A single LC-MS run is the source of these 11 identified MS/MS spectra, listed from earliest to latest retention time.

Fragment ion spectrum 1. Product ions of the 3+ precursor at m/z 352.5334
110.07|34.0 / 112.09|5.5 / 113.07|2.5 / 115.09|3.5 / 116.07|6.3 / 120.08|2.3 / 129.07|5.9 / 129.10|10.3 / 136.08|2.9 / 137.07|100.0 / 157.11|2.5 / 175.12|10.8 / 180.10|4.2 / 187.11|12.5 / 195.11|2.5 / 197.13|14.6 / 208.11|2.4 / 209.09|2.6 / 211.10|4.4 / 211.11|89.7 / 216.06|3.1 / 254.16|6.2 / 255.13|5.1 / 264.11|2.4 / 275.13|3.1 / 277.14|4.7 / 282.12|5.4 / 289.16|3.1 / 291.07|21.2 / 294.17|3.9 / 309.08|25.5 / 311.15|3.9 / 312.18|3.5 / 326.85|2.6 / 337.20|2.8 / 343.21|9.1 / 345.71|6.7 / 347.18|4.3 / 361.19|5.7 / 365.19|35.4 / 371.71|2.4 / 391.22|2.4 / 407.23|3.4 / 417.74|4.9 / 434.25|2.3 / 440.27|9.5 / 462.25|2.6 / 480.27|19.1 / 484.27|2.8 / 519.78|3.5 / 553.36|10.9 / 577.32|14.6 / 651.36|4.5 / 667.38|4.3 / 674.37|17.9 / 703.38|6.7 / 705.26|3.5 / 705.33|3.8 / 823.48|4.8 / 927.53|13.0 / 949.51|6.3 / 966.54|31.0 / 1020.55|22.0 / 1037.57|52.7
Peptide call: QPRPPHRPA
Probability: 0.99
Bonds covered: 7 of 8
From protein: Protein DEPP1 (DEPP1, Q9NTK1)
Precursor neutral mass: 1054.578 Da
Assigned peaks: y2 187.11, y3 343.21, y4 480.27, y5 577.32, y5++ 289.16, y6 674.37, y8 927.53, b8 966.54, y7-NH3++ 407.23, b2-H2O 208.11, b2-NH3 209.09, b3-NH3 365.19, b4-NH3 462.25, b8-NH3 949.51, int PHR 391.22, immonium H 110.07, immonium R-NH3 112.09

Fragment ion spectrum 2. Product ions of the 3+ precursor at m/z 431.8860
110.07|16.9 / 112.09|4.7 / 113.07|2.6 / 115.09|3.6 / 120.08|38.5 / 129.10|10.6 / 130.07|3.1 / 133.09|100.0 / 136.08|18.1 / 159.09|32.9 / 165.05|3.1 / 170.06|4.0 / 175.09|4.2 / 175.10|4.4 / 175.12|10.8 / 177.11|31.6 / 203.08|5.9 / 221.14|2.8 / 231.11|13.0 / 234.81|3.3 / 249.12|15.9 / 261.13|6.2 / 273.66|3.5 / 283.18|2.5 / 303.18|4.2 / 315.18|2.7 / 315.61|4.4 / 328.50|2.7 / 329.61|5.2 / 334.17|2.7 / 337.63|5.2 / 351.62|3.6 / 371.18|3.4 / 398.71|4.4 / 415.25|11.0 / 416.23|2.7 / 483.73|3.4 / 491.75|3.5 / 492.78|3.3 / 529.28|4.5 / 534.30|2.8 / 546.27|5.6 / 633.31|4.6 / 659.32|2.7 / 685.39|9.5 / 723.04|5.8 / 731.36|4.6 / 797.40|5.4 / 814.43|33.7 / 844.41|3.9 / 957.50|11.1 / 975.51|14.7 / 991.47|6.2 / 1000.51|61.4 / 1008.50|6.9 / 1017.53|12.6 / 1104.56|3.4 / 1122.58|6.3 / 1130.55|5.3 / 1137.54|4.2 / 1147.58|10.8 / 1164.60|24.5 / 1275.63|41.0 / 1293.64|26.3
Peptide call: EFWERSRQR
Probability: 0.99
Bonds covered: 6 of 8
From protein: Pre-mRNA-splicing factor ATP-dependent RNA helicase PRP16 (DHX38, Q92620)
Precursor neutral mass: 1292.636 Da
Assigned peaks: y1 175.12, y2 303.18, y4++ 273.66, y6++ 416.23, y7 1017.53, y8 1164.60, b7 991.47, y4-NH3 529.28, y5-NH3 685.39, y6-NH3 814.43, y7-NH3 1000.51, y8-NH3 1147.58, a2 249.12, precursor 1293.64, immonium R-NH3 112.09, immonium F 120.08, immonium W 159.09

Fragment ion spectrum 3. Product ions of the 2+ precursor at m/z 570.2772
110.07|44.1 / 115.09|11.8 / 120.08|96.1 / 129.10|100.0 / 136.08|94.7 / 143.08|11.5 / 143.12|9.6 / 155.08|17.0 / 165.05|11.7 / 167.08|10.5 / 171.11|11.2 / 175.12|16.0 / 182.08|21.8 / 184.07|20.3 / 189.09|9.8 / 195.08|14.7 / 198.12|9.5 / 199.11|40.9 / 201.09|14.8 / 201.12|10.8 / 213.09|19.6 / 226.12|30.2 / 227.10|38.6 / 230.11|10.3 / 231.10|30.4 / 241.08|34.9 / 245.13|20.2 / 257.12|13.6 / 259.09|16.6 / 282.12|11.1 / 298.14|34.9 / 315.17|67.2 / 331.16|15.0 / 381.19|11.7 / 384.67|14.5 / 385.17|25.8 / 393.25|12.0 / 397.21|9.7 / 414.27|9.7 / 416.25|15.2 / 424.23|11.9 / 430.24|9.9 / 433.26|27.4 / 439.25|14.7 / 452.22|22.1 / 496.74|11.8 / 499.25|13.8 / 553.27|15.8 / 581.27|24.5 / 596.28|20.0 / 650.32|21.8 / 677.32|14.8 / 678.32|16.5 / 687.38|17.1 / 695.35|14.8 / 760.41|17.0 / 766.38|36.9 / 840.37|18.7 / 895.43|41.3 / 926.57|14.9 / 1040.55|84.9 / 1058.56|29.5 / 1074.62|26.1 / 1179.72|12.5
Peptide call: FPEAVSGHPQA
Probability: 0.99
Bonds covered: 7 of 10
From protein: Pyrin (MEFV, O15553)
Precursor neutral mass: 1138.540 Da
Assigned peaks: y3 315.17, y4 452.22, y6 596.28, y7 695.35, y8 766.38, y9 895.43, y10++ 496.74, b2 245.13, y2-NH3 201.09, y3-NH3 298.14, y7-NH3 678.32, int SGH 282.12, int VSGH 381.19, int PEAV 397.21, immonium H 110.07, immonium F 120.08

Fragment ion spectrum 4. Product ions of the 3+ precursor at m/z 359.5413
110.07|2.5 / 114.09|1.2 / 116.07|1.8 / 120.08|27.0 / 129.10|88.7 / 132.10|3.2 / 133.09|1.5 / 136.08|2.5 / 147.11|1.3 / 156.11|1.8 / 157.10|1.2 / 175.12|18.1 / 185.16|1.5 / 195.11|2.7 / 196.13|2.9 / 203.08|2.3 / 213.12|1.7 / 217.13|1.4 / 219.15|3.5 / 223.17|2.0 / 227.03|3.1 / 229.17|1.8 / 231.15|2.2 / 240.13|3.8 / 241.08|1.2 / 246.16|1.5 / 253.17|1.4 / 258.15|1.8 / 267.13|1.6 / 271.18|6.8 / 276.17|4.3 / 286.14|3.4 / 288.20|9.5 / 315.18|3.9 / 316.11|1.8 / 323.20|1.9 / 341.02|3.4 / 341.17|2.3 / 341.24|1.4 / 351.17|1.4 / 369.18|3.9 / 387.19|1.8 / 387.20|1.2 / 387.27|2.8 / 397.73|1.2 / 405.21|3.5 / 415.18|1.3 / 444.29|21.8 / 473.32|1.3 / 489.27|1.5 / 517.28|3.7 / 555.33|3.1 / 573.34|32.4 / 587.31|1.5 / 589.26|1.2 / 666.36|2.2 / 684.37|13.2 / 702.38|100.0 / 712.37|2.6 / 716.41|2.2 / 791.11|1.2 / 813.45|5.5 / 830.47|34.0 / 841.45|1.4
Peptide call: VFKEEGVLR
Probability: 0.99
Bonds covered: 8 of 8
From protein: Dolichyl-diphosphooligosaccharide--protein glycosyltransferase 48 kDa subunit (DDOST, P39656)
Precursor neutral mass: 1075.602 Da
Assigned peaks: y1 175.12, y2 288.20, y3 387.27, y4 444.29, y5 573.34, y6 702.38, y7 830.47, y8++ 489.27, y2-NH3 271.18, y5-H2O 555.33, y6-H2O 684.37, y7-NH3 813.45, a2 219.15, int GV-CO 129.10, int GV 157.10, int KE-H2O 240.13, int KE 258.15, int FK 276.17, int EGV 286.14, int EEG 316.11, int KEE-H2O 369.18, int KEE 387.19, int FKE-H2O 387.20, int FKE 405.21, int EEGV 415.18, immonium F 120.08

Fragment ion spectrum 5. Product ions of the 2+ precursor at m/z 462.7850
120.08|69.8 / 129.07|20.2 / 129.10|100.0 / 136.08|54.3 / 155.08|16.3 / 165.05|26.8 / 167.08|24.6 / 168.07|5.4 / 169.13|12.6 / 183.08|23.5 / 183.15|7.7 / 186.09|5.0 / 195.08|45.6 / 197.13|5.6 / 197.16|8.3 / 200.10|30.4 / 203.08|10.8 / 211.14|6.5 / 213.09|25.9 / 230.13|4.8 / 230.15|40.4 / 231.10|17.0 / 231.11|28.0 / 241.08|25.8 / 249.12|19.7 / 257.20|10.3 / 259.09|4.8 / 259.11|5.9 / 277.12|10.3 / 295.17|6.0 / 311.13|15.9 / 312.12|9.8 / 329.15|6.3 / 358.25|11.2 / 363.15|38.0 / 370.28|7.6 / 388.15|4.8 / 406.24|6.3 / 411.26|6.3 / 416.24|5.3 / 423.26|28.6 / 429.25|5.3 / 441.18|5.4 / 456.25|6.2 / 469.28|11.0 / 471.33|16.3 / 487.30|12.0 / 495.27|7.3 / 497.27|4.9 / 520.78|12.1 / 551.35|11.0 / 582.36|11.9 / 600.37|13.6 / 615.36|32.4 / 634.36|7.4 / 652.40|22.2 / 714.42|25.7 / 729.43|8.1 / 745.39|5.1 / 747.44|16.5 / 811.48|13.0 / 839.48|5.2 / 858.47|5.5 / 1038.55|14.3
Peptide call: LPVQLQRA
Probability: 0.90
Bonds covered: 5 of 7
From protein: Stomatin (STOM, P27105)
Precursor neutral mass: 923.555 Da
Assigned peaks: y4 487.30, y5 615.36, y6 714.42, y7 811.48, y7++ 406.24, b2 211.14, b5 551.35, a2 183.15

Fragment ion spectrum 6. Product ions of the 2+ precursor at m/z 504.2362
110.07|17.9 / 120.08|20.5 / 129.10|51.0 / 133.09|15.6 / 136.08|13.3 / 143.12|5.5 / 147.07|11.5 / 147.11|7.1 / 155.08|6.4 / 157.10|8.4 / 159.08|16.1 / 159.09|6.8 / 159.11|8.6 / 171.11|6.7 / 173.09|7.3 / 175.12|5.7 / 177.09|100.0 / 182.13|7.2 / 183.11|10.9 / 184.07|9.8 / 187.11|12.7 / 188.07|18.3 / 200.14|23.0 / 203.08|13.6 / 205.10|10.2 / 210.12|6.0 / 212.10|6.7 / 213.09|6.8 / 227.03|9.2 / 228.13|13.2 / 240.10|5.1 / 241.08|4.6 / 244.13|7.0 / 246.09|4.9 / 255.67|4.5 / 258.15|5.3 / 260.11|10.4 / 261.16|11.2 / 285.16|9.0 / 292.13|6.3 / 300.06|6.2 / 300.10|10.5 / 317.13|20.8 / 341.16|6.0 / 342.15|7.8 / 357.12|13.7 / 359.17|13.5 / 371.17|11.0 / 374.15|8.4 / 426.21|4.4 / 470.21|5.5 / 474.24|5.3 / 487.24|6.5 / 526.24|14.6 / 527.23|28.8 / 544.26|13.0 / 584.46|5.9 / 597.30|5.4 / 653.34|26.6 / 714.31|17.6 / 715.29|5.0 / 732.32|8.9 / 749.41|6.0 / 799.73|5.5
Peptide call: QVMQGMGVSA
Probability: 0.99
Bonds covered: 6 of 9
From protein: Heterogeneous nuclear ribonucleoprotein F (HNRNPF, P52597)
Precursor neutral mass: 1006.458 Da
Assigned peaks: y2 177.09, b2 228.13, b3 359.17, b4 487.24, b5 544.26, b7 732.32, y2-H2O 159.08, y3-H2O 258.15, b2-H2O 210.12, b3-H2O 341.16, b3-NH3 342.15, b4-NH3 470.21, b5-H2O 526.24, b5-NH3 527.23, b7-H2O 714.31, b7-NH3 715.29, a2 200.14, int GVS 244.13, int GMG 246.09, int MQG 317.13, int QGMG 374.15

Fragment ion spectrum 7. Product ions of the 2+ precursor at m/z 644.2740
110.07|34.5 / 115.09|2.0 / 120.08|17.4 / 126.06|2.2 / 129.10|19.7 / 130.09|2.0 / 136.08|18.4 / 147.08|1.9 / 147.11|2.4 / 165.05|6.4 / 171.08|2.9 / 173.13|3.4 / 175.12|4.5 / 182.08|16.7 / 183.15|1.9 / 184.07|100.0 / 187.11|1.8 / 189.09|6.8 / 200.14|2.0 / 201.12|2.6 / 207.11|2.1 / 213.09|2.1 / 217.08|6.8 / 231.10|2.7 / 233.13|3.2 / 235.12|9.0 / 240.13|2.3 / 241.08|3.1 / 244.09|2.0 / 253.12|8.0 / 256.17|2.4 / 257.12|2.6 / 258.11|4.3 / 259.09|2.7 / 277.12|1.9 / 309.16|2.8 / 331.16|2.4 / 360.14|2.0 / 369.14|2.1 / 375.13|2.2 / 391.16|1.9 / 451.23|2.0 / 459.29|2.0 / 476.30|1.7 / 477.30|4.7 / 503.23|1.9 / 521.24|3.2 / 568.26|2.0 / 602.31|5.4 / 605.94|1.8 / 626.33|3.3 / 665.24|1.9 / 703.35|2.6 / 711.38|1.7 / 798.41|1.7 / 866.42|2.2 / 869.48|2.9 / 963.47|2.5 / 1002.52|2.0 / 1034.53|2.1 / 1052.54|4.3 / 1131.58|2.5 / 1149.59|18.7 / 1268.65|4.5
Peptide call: SSMTEEEQIAY
Probability: 0.90
Bonds covered: 3 of 10
From protein: 26S proteasome non-ATPase regulatory subunit 4 (PSMD4, P55036)
Precursor neutral mass: 1286.533 Da
Assigned peaks: y1 182.08, y2 253.12, b6 665.24, a2 147.08, immonium Y 136.08

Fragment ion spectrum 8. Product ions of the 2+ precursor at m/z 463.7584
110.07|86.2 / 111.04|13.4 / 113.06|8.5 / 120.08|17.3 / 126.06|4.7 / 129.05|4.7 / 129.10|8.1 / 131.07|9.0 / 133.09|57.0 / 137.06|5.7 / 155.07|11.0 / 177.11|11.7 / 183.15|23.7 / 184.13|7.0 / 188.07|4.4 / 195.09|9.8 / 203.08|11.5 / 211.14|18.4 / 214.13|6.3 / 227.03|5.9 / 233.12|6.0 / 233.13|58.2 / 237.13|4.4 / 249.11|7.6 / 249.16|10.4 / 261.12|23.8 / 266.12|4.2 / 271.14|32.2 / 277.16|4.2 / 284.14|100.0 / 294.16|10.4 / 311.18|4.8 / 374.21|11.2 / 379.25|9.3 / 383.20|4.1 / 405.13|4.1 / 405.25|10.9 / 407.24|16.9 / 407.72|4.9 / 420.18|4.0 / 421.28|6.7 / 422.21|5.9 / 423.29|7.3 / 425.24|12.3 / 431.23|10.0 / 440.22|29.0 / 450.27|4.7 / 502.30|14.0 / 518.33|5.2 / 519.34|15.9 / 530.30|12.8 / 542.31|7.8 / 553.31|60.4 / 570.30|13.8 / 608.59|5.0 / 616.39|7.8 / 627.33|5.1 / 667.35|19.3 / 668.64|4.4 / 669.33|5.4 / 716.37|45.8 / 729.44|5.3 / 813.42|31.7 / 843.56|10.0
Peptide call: LPYLGVHGA
Probability: 0.99
Bonds covered: 6 of 8
From protein: Mineralization regulator ANKH (ANKH, Q9HCJ1)
Precursor neutral mass: 925.502 Da
Assigned peaks: y3 284.14, y4 383.20, y5 440.22, y6 553.31, y6++ 277.16, y7 716.37, y8 813.42, b2 211.14, b3 374.21, y3-H2O 266.12, a2 183.15, int HG 195.09, int PY-CO 233.13, int VH 237.13, int PY 261.12, int GVH 294.16, int LGVH 407.24, int PYLG 431.23, int PYLGV 530.30, immonium H 110.07

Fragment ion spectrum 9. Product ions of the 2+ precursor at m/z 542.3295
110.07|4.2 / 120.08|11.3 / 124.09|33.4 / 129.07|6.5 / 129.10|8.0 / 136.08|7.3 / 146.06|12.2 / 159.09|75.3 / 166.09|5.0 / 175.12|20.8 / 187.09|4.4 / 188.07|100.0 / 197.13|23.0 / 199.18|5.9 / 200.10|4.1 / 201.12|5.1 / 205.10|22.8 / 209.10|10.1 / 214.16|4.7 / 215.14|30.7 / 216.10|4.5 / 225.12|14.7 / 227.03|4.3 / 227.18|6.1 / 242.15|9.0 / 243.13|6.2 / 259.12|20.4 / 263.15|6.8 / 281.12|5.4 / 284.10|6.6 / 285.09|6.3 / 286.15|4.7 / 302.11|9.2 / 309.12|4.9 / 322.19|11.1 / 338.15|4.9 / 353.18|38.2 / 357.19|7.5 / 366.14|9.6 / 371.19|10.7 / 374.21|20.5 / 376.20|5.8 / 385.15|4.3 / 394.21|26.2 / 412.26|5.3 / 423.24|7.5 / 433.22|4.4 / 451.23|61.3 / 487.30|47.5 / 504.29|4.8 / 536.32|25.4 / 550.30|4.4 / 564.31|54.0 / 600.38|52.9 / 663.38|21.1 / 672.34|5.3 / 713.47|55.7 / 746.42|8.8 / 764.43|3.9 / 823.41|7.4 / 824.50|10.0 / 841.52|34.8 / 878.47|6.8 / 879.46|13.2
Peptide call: ELQLIIAQR
Probability: 0.99
Bonds covered: 6 of 8
From protein: Protein WWC3 (WWC3, Q9ULE0)
Precursor neutral mass: 1082.644 Da
Assigned peaks: y1 175.12, y3 374.21, y4 487.30, y5 600.38, y6 713.47, y7 841.52, b2 243.13, b3 371.19, y2-NH3 286.15, y3-NH3 357.19, y7-NH3 824.50, b2-H2O 225.12, b3-H2O 353.18, a2 215.14

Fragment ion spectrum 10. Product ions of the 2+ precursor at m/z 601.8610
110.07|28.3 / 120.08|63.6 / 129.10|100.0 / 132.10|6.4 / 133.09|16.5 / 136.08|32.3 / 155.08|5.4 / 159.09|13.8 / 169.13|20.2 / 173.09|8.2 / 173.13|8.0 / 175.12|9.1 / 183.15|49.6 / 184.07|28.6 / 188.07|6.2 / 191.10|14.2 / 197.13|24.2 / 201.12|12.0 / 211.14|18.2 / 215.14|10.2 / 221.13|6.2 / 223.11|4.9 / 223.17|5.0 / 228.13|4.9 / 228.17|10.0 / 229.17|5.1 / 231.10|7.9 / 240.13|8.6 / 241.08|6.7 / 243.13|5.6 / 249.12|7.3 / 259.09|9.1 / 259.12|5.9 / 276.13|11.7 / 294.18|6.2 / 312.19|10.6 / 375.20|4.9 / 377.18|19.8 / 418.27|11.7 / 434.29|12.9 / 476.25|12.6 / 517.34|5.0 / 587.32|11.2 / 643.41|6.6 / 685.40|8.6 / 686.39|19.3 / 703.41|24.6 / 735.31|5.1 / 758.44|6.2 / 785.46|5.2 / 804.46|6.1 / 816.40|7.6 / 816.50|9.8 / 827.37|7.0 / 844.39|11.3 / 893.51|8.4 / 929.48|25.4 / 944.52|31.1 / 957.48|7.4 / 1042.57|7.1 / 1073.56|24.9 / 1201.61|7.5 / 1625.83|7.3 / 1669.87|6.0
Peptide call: VPITFQVKVTA
Probability: 0.99
Bonds covered: 5 of 10
From protein: Integrin beta-2 (ITGB2, P05107)
Precursor neutral mass: 1201.707 Da
Assigned peaks: y2 191.10, y4 418.27, y5 517.34, y8 893.51, b2 197.13, b6 686.39, b7 785.46, y2-H2O 173.09, a2 169.13, immonium F 120.08
Another precursor seems to contribute: KEWDREILL, 2+, precursor 601.33. Ions: y1 132.10, y5 643.41, y6 758.44, b6 844.39, y7 944.52, b7 957.48, y8 1073.56

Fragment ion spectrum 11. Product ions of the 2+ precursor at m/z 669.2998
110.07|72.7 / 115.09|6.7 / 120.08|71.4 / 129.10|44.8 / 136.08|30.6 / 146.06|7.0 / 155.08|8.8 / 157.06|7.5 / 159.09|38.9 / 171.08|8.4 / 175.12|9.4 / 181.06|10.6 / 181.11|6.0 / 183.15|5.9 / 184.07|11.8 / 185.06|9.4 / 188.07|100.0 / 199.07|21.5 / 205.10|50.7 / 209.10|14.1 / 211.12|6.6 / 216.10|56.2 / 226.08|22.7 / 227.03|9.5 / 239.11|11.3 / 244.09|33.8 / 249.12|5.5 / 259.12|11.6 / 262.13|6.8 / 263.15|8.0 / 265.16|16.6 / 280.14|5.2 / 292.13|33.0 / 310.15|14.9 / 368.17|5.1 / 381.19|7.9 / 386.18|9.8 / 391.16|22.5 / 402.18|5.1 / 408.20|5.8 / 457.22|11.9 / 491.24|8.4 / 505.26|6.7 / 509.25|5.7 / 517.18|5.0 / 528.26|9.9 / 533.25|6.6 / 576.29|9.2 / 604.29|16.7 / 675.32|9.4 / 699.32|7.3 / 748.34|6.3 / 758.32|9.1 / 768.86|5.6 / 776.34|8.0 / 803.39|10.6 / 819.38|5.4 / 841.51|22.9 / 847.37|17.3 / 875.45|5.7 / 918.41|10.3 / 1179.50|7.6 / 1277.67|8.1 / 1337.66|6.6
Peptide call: NEFFTHAAQSW
Probability: 0.99
Bonds covered: 8 of 10
From protein: Polycomb group protein ASXL1 (ASXL1, Q8IXJ9)
Precursor neutral mass: 1336.585 Da
Assigned peaks: y1 205.10, y2 292.13, y6 699.32, b2 244.09, b3 391.16, b6 776.34, b7 847.37, b8 918.41, y3-H2O 402.18, b2-H2O 226.08, b6-H2O 758.32, a2 216.10, a6 748.34, a7 819.38, int HA-CO 181.11, int HA 209.10, int TH-CO 211.12, int TH 239.11, int FT 249.12, int HAA 280.14, int THA 310.15, int FTH-H2O 368.17, int THAA 381.19, int FTH 386.18, int HAAQ 408.20, int FTHA 457.22, int FFTH 533.25, immonium H 110.07, immonium F 120.08, immonium W 159.09

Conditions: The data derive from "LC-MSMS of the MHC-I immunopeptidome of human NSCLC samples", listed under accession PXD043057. The biological material was derived from Homo sapiens. A protease was not used on the sample before the peptides were measured. The instrument was orbitrap.